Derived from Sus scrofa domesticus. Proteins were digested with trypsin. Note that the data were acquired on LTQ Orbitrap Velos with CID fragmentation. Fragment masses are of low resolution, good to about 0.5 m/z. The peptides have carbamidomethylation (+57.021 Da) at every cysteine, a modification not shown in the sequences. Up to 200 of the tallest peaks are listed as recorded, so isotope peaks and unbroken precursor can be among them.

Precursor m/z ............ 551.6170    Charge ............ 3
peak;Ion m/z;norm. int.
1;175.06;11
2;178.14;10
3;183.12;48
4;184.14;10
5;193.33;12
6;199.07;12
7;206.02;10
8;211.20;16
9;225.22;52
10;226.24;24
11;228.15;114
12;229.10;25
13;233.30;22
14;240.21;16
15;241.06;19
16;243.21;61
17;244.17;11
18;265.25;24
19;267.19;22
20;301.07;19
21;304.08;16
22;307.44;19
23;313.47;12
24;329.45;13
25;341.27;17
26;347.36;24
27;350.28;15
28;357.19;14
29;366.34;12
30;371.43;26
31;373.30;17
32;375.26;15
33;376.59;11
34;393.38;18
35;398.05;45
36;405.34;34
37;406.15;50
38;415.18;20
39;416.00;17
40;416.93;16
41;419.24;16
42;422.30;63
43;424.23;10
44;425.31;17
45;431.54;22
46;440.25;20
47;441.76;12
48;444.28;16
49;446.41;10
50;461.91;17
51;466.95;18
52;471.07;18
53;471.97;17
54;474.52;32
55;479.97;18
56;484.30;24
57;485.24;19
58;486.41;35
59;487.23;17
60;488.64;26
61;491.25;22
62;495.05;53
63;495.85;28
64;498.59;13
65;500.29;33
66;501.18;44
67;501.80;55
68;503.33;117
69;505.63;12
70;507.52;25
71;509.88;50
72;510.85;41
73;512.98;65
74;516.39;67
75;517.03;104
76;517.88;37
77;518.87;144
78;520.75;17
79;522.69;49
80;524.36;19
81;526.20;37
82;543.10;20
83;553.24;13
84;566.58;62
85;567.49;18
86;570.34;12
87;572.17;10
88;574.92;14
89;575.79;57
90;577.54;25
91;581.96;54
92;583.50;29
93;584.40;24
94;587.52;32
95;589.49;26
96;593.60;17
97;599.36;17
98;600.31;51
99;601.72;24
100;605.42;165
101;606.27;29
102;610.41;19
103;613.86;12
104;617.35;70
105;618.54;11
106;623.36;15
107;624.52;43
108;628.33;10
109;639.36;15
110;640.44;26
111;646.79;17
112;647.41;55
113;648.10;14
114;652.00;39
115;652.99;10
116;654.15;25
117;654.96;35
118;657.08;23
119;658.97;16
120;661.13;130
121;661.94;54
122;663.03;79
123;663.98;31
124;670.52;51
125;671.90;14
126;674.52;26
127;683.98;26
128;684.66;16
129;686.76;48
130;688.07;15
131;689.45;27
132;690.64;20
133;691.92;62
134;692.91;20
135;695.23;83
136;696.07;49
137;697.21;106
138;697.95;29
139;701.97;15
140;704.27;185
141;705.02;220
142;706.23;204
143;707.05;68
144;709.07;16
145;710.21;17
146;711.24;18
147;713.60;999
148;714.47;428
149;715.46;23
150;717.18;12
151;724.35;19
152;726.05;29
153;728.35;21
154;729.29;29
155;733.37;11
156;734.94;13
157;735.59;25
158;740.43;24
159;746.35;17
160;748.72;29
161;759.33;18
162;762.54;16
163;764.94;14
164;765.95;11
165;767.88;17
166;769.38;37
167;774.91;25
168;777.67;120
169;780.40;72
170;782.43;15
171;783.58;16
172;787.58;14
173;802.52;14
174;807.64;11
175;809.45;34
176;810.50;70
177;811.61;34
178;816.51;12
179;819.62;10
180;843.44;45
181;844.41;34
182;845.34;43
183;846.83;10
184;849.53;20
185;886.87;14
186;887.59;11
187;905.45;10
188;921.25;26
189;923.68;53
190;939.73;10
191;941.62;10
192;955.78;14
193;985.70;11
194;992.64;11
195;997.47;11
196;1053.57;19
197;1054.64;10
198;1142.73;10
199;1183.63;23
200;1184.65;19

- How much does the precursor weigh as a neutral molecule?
  Mass (neutral) 1651.829 Da, computed as (m/z − 1.00728) × 3.

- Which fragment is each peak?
  y2+ +HS = 243.21, y4+ +PY = 503.33, y5+ +N = 617.35, y7+ +PE = 843.44, y10++ +RPL = 605.42, y12++ +TD = 713.60, y13++ +K = 777.67, b2+ +VK = 228.15, b7+ = 810.50, b13+++ = 517.03, y12-H2O++ = 704.27, b9++ or y13+++ = 518.87, b12-H2O++ or b6+ = 697.21, y5+ M+1 = 618.54, b7+ M+1 = 811.61

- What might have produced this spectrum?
  VKTDRPLPENPYHS - 99%

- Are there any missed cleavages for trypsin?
  1, on the C-terminal side of K2.